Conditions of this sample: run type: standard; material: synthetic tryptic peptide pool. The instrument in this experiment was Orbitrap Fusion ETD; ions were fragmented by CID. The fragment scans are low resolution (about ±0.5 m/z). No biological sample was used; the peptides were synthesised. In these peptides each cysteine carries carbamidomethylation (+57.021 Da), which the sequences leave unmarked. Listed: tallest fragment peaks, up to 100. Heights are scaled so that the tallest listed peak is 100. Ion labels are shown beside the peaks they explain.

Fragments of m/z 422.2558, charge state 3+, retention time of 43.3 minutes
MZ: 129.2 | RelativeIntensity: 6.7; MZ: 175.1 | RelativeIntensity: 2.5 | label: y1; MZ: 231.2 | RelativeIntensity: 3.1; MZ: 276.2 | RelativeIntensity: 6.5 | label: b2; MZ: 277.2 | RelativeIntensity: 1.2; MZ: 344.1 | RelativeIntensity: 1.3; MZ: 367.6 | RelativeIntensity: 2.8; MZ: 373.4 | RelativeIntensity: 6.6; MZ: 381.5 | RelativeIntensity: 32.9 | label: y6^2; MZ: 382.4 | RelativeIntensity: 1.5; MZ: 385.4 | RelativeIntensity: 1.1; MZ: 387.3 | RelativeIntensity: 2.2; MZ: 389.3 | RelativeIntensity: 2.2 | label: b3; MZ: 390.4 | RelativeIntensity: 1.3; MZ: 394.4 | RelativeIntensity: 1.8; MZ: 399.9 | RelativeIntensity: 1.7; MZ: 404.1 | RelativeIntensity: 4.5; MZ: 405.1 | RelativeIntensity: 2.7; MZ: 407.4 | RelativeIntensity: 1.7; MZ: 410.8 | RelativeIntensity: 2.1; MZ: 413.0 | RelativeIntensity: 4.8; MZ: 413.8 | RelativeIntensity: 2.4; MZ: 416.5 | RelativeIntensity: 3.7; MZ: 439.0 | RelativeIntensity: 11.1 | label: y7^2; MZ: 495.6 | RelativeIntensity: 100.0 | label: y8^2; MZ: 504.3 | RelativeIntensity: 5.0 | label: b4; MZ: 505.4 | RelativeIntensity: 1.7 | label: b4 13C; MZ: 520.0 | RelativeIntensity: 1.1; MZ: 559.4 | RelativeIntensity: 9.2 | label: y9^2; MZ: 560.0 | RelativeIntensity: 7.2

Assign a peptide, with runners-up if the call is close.
1. FKIDLGIFRR - 99%

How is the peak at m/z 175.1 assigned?
m/z 175.1 = y1; the last residue (R), charge 1+.

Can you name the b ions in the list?
b2, b3 and b4.

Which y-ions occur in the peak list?
y1, y6, y7, y8 and y9.

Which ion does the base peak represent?
The signal at m/z 495.6 corresponds to y8^2, namely the last 8 residues (IDLGIFRR), charge 2+.